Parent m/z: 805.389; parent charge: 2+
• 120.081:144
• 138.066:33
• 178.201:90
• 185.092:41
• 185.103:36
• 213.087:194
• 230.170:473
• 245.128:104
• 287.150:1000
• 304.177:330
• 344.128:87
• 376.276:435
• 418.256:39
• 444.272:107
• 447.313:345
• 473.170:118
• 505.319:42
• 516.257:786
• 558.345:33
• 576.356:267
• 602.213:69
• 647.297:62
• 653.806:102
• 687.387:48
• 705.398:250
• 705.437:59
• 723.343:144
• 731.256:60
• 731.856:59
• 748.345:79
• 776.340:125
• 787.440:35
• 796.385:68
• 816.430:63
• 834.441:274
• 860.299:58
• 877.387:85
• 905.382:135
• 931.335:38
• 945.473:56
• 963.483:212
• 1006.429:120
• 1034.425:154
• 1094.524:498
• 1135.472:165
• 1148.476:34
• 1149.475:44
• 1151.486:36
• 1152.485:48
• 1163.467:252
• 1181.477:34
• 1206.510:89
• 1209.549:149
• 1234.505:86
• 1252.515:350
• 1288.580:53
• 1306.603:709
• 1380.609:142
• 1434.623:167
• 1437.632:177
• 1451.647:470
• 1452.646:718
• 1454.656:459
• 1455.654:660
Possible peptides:
* FRPDMEEEEAK(+229.16) [99%]
Monoisotopic mass: 1608.7657 Da | Intensity explained: 67% | Bonds covered: 10 of 10 | Taxon: Mus musculus | Observed mass: 1608.763 Da | Residues whose order the peaks leave open: none
Interpreted peaks: {"y1": 376.276, "y2": 447.313, "y3": 576.356, "y4": 705.398, "y5": 834.441, "y6": 963.483, "y7": 1094.524, "y8": 1209.549, "y9": 1306.603, "y9++": 653.806, "y10++": 731.856, "b2": 304.177, "b4": 516.257, "b5": 647.297, "b6": 776.340, "b7": 905.382, "b8": 1034.425, "b9": 1163.467, "b10": 1234.505, "y3-H2O": 558.345, "y4-H2O": 687.387, "y5-H2O": 816.430, "y6-H2O": 945.473, "y10-NH3++": 723.343, "b2-NH3": 287.150, "a6": 748.345, "a7": 877.387, "a8": 1006.429, "a9": 1135.472, "a10": 1206.510, "prec-H2O++": 796.385, "internal PD-CO": 185.092, "internal PD": 213.087, "internal PDM": 344.128, "internal PDME": 473.170, "internal PDMEE": 602.213, "internal PDMEEE": 731.256, "immonium F": 120.081, "cleaved tag": 230.170}

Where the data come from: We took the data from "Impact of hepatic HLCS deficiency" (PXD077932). Source organism: Mus musculus. Experimental condition: run type: fraction series; material: liver; genotype: Hlcs floxed; time: 24 h fasted; tmt mix: eGFP-injected control and iCre-injected Hlcs liver knockout; fraction: 16. Digested with trypsin. The instrument in this experiment was Orbitrap Fusion Lumos; ions were fragmented by HCD.